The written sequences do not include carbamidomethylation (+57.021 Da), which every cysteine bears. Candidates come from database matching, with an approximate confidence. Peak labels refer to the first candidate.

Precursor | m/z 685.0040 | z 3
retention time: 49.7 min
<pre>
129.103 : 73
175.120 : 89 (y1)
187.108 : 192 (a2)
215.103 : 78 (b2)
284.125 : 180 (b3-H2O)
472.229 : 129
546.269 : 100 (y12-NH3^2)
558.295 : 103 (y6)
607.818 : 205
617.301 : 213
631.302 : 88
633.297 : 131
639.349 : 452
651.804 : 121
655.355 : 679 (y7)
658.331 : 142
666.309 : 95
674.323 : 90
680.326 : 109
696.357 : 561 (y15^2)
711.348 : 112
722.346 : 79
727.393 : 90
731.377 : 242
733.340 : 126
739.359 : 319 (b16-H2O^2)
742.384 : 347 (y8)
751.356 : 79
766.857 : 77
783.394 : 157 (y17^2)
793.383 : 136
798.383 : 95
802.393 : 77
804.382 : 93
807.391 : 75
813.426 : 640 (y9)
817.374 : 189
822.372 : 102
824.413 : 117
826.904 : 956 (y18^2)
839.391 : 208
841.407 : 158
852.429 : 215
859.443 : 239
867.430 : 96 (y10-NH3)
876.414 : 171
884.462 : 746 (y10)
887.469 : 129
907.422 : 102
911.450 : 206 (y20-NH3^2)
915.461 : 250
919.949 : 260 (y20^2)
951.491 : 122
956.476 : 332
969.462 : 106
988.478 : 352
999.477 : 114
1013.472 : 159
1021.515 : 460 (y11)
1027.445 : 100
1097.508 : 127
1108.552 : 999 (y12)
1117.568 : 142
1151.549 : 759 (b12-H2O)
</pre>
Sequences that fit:
1. DVSVSSSPSVSHAASPPAGASR, 99%
Modified residues: none
Calculated monoisotopic mass: 2051.9872 Da
Precursor mass error: +1.4 ppm
Share of listed intensity explained: 55%
From protein: Vacuolar sorting protein 9 (Vps9) domain-containing protein (BN1205_025370, B6KJB2)
Precursor neutral mass: 2051.990 Da
Residues whose order the peaks leave open: D1-V2, S3-V4, P8-V10, P17-S21

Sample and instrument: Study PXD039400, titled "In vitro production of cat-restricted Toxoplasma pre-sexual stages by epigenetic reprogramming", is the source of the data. Species listed for the study: Homo sapiens and Toxoplasma gondii RH. Sample details: strain: RH AP2XII-1 mAID / AP2XI-2 mAID; material: infected human foreskin fibroblast cells; genotype: AP2XII-1 and AP2XI-2 conditional double knockdown (auxin-inducible degron); treatment: indole-3-acetic acid (AP2 depletion); time: 48 h; medium: DMEM with 10% fetal bovine serum. Protease used: trypsin. Spectrometer: Q Exactive HF.